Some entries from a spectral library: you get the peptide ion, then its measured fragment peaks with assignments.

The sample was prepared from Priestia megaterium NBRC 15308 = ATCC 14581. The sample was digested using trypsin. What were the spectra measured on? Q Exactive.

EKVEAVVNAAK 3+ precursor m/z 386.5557
<peaks>
[84.045] 20 [E-H2O immonium]
[84.081] 87 [K-NH3 immonium]
[86.097] 100
[102.055] 19 [a1+]
[129.102] 76 [y1-H2O+]
[130.050] 12
[130.086] 34 [y1-NH3+]
[143.118] 28
[147.113] 52 [y1+]
[155.118] 16
[158.092] 13
[159.113] 25
[171.113] 11
[175.119] 25
[185.165] 85
[186.087] 29
[200.139] 12 [y2-H2O+]
[213.159] 28
[214.118] 30
[218.150] 48 [y2+]
[222.123] 11
[240.134] 29 [b2-H2O+]
[257.124] 15 [internal NAA]
[258.145] 15 [b2+]
[285.155] 35 [internal VNA]
[289.187] 32 [y3+]
[300.155] 12 [internal VEA]
[303.178] 13
[311.172] 38
[321.191] 20
[329.181] 11
[339.202] 28 [b3-H2O+]
[351.165] 12
[390.209] 18
[403.229] 54 [y4+]
[422.200] 20
[489.277] 11
[502.298] 59 [y5+]
[539.281] 15 [b5-H2O+]
[560.314] 59
</peaks>
Match probability: 99%

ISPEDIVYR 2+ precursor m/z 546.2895
<peaks>
[84.045] 12 [E-H2O immonium]
[84.081] 35
[86.097] 100 [L/I immonium]
[101.071] 7
[120.081] 7
[124.039] 32
[129.102] 48
[130.065] 7
[130.086] 16
[136.076] 34 [Y immonium]
[140.070] 19
[141.066] 10
[147.113] 19
[168.065] 12
[173.129] 34 [a2+]
[175.119] 20 [y1+]
[185.092] 7 [internal SP]
[186.124] 9
[188.037] 17
[199.107] 36 [internal PE-CO]
[201.124] 17 [b2+]
[203.102] 29
[204.134] 29
[205.064] 11
[227.102] 16 [internal PE]
[240.134] 9
[243.109] 20
[278.153] 13
[297.156] 7
[298.159] 10
[314.182] 16
[315.185] 20
[338.181] 7 [y2+]
[342.130] 17 [internal PED]
[361.226] 7
[437.251] 16 [y3+]
[550.333] 22 [y4+]
[665.360] 51 [y5+]
[794.401] 19 [y6+]
[891.457] 12 [y7+]
</peaks>
Match probability: 99%

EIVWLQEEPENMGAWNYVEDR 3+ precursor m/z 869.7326
<peaks>
[187.087] 16
[197.128] 16
[199.108] 13 [internal EP-CO]
[215.139] 46 [a2+]
[225.122] 13 [b2-H2O+]
[227.103] 28 [internal EP]
[241.082] 12
[242.149] 15 [internal LQ]
[243.134] 42 [b2+]
[258.107] 16 [internal QE]
[272.176] 12 [internal WL-CO]
[284.102] 15
[286.155] 30 [internal VW]
[290.145] 52 [y2+]
[300.171] 11 [internal WL]
[301.129] 12 [internal WN]
[324.191] 12 [b3-H2O+]
[341.145] 58 [internal PEN]
[342.201] 18 [b3+]
[371.193] 13 [internal LQE]
[387.150] 12 [internal QEE]
[409.208] 11
[419.188] 29 [y3+]
[459.223] 11
[472.186] 11 [internal PENM]
[510.271] 28 [b4-H2O+]
[518.256] 44 [y4+]
[528.282] 19 [b4+]
[605.329] 53
[641.367] 11 [b5+]
[681.320] 55 [y5+]
[778.336] 20 [y6-NH3+]
[795.362] 77 [y6+]
[928.556] 16
[981.441] 88 [y7+]
[1052.479] 25 [y8+]
[1109.500] 100 [y9+]
[1240.542] 16 [y10+]
[1354.583] 16 [y11+]
[1580.677] 16 [y13+]
</peaks>
Match probability: 99%